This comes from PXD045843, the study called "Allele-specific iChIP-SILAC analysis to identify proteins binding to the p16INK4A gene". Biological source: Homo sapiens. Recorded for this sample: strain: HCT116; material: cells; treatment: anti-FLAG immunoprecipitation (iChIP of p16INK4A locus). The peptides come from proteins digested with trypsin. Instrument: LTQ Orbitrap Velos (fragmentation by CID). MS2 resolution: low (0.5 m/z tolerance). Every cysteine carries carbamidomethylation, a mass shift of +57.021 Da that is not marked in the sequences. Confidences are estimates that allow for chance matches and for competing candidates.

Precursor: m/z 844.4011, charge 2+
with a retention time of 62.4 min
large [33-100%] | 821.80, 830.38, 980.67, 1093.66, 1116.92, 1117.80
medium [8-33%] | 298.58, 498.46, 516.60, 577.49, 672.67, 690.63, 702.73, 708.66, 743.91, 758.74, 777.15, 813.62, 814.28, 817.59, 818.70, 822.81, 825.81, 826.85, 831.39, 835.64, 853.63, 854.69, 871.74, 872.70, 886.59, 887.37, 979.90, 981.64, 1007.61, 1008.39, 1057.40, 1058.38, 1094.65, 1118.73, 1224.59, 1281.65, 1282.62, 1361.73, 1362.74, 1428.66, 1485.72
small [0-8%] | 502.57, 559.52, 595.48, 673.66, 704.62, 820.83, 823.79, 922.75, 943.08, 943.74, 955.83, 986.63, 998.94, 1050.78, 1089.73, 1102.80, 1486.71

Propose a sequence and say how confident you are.
TTGFGMIYDSLDYAK(+6)
P(correct): 99%

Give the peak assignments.
| m/z | ion |
|---|---|
| 980.67 | y8 |
| 1093.66 | y9 |
| 871.74 | b8 |
| 1281.65 | y11 |
| 981.64 | y8 13C |
| 817.59 | y7 |
| 1094.65 | y9 13C |
| 1282.62 | y11 13C |
| 872.70 | b8 13C |
| 577.49 | b6-H2O |
| 690.63 | b7-H2O |
| 708.66 | b7 |
| 702.73 | y6 |
| 1224.59 | y10 |
| 818.70 | y7 13C |
| 1485.72 | y13 |
| 835.64 | precursor-H2O++ |
| 853.63 | b8-H2O |
| 1428.66 | y12 |
| 502.57 | y4 |
| 595.48 | b6 |
| 986.63 | b9 |
| 1486.71 | y13 13C |

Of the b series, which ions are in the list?
b6, b7, b8 and b9.